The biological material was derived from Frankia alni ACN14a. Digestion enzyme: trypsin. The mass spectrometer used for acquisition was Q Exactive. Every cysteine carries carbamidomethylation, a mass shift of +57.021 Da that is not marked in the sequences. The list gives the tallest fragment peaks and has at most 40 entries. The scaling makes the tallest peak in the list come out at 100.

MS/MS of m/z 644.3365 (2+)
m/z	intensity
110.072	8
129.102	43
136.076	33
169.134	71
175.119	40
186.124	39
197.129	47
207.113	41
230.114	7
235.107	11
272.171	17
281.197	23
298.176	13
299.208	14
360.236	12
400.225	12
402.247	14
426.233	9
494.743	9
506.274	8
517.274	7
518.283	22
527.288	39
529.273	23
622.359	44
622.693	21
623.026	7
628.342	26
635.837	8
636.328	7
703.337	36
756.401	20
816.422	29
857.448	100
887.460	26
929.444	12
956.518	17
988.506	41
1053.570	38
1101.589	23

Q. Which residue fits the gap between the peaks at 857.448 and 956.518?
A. A residue mass of 99.068, that of valine (V), matches the observed gap of 99.070.

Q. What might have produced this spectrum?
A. AYPVTQVEQPR (prob. 0.99)

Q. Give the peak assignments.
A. 136.08 is imm Y | 169.13 is internal PV-CO | 175.12 is y1 | 197.13 is internal PV | 207.11 is a2 | 230.11 is internal TQ | 235.11 is b2 | 272.17 is y2 | 298.18 is internal PVT | 426.23 is internal PVTQ | 518.28 is y9-H2O++ | 527.29 is y9++ | 529.27 is y4 | 628.34 is y5 | 756.40 is y6 | 857.45 is y7 | 956.52 is y8 | 1053.57 is y9
Probable second peptide in the scan: GKLTALGEDNLR, 2+, precursor 643.86. Ions: 186.12 is b2 | 299.21 is b3 | 402.25 is y3 | 517.27 is y4 | 703.34 is y6 | 816.42 is y7 | 887.46 is y8 | 988.51 is y9 | 1101.59 is y10